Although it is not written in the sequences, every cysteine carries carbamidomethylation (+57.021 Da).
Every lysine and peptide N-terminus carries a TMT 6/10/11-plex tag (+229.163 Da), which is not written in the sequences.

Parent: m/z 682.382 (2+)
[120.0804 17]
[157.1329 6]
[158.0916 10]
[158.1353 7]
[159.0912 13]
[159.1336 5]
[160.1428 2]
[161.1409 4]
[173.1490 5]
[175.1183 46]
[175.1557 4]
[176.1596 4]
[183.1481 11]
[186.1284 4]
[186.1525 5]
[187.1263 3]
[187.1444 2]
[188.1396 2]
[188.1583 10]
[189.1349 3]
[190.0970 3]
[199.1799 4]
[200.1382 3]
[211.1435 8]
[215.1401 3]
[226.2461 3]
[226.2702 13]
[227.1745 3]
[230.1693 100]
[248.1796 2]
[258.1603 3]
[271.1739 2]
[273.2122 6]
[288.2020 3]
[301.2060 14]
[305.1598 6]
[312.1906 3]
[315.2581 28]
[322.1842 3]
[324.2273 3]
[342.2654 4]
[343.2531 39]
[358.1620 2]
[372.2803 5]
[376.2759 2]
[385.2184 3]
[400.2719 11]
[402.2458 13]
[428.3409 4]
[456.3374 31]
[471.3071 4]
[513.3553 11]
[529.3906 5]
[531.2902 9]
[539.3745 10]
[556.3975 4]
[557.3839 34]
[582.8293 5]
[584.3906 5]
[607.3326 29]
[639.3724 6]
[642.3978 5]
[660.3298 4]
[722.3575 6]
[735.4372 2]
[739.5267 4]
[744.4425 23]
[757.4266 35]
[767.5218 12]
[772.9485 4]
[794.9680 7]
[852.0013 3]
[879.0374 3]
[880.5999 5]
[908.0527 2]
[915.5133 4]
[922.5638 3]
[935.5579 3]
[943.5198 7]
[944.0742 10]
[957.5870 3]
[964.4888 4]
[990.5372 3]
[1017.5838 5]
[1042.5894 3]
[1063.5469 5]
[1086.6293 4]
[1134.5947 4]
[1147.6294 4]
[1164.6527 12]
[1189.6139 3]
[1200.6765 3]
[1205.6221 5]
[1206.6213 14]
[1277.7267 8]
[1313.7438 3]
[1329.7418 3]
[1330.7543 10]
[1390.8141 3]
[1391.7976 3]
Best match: AVIEDWVFR
Estimated confidence: firm
Modifications: only the fixed ones
Monoisotopic mass: 1362.7499 Da
Matched intensity: 40%
Backbone bonds with an ion: 8 of 8
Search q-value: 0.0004
Protein's organism: Homo sapiens
Observed mass: 1362.749 Da
What each peak is: 175.12 -> y(1), 322.18 -> y(2), 607.33 -> y(4), 722.36 -> y(5), 964.49 -> y(7), 1063.55 -> y(8), 301.21 -> b(1), 400.27 -> b(2), 513.36 -> b(3), 642.40 -> b(4), 757.43 -> b(5), 943.52 -> b(6), 1042.59 -> b(7), 158.09 -> y(1)-NH3, 305.16 -> y(2)-NH3, 273.21 -> a(1), 372.28 -> a(2), 915.51 -> a(6), 358.16 -> internal IED, 120.08 -> imm F, 159.09 -> imm W, 230.17 -> whole tag

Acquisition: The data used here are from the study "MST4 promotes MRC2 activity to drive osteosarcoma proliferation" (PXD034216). The biological source of the sample is Homo sapiens. Peptides were produced with trypsin as the protease. Note that the data were acquired on Orbitrap Fusion with HCD fragmentation.